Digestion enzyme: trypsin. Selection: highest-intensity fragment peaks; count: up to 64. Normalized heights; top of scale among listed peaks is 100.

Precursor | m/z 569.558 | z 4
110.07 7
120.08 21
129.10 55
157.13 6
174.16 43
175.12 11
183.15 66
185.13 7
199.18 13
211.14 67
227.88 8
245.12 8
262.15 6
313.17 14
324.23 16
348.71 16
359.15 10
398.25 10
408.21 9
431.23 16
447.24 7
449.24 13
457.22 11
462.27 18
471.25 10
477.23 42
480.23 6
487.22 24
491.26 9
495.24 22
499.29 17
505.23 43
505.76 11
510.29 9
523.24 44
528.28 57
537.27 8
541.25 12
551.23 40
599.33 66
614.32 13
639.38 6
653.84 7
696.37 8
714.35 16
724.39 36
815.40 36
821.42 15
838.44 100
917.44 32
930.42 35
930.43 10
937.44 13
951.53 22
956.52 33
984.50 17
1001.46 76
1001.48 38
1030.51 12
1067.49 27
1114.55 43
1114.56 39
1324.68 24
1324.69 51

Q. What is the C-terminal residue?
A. Arginine (R)

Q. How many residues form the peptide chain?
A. It contains 22 residues.

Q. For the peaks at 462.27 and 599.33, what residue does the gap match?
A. The difference is 137.06, which corresponds to histidine (H), residue mass 137.06.

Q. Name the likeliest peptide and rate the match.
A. KDGGLGPVNIPLIADTN[Deamidated]HSLSR, probability 99%

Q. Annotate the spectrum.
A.
mz,ion
175.12,y1
262.15,y2
462.27,y4
599.33,y5
714.35,y6
815.40,y7
408.21,y7++
930.43,y8
1001.46,y9
1114.55,y10
614.32,y11++
1324.69,y12
471.25,b5
528.28,b6
313.17,b7++
724.39,b8
838.44,b9
951.53,b10
653.84,y12-H2O++
821.42,b9-NH3
324.23,int. IPL
510.29,int. PLIAD
110.07,imm. H

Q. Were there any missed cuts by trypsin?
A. Uncut after K1; total 1.

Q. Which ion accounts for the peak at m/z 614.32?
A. For m/z 614.32, the assignment is y11++: the last 11 residues (LIADTNHSLSR), charge 2+.

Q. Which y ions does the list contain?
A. y1, y2, y4, y5, y6, y7, y8, y9, y10, y11 and y12.